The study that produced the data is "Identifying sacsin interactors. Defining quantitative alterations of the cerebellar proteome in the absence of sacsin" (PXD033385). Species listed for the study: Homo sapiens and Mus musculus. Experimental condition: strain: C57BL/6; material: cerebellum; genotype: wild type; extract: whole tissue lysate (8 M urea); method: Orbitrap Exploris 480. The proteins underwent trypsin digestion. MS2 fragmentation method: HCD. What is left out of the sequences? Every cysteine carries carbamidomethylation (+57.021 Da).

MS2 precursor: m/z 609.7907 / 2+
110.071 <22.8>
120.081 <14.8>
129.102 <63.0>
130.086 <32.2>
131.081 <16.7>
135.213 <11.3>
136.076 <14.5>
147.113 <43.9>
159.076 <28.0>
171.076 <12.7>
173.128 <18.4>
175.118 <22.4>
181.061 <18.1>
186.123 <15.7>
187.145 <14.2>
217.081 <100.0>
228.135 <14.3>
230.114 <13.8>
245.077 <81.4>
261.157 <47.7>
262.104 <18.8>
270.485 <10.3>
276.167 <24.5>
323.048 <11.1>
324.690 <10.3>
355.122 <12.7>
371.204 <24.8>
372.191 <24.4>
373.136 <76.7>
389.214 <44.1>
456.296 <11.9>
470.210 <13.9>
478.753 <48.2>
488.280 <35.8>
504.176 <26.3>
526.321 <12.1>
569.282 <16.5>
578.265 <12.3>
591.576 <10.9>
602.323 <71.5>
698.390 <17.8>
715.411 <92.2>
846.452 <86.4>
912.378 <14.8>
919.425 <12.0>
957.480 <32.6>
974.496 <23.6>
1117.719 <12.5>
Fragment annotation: y1 +K 147.113, y2 +N 261.157, y3 +Q 389.214, y4 +V 488.280, y5 +N 602.323, y6 +L 715.411, y7 +M 846.452, b2 +DE 245.077, b3 +Q 373.136, b4 +M 504.176, y1-H2O 129.102, y1-NH3 130.086, y3-H2O 371.204, y3-NH3 372.191, y6-NH3 698.390, y8-NH3 957.480, b3-H2O 355.122, a2 217.081, int. LN 228.135
Ranked matches: {"DEQMLNVQNK": "99%"}
Modified residues: none
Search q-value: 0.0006
Precursor neutral mass: 1217.567 Da
Stretches of unproven order: D1-E2